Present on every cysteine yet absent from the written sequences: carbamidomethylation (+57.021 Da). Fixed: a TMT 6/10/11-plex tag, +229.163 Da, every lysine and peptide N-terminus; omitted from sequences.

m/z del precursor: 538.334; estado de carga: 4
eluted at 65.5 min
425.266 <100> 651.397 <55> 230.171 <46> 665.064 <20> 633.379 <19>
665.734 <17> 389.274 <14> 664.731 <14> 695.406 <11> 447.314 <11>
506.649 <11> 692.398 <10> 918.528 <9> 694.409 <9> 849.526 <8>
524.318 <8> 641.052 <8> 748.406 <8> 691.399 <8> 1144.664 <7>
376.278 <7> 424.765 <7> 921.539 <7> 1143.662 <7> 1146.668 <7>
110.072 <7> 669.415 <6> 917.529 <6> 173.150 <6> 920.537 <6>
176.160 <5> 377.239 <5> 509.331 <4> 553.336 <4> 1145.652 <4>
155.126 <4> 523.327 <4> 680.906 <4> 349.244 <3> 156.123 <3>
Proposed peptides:
  FKDPVKDGEAK, 99%
Chemical formula: C87[13C]16H168N18[15N]4O26; Theoretical neutral mass: 2149.2918 Da; Matched intensity: 58%; Cleavages seen: 7 of 10; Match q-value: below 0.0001; Source protein: V-type proton ATPase catalytic subunit A (Atp6v1a, P50516); Measured neutral mass: 2149.307 Da
Assignments: b3 2+ 425.266, y8 2+ 651.397, cleaved tag 230.171, y4 633.379, y2 447.314, b7 3+ 506.649, b3 849.526, y5 748.406, y1 376.278, internal-KDPV 669.415, b1 377.239, y6 2+ 553.336, b5 2+ 523.327, a1 349.244

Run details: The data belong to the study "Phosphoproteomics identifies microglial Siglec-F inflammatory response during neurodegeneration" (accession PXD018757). The sample was obtained from Mus musculus. Sample conditions: method: TMT labelled, phosphopeptide enrichment, LC-MS/MS. Digestion enzyme: trypsin. Ion dissociation was performed by HCD.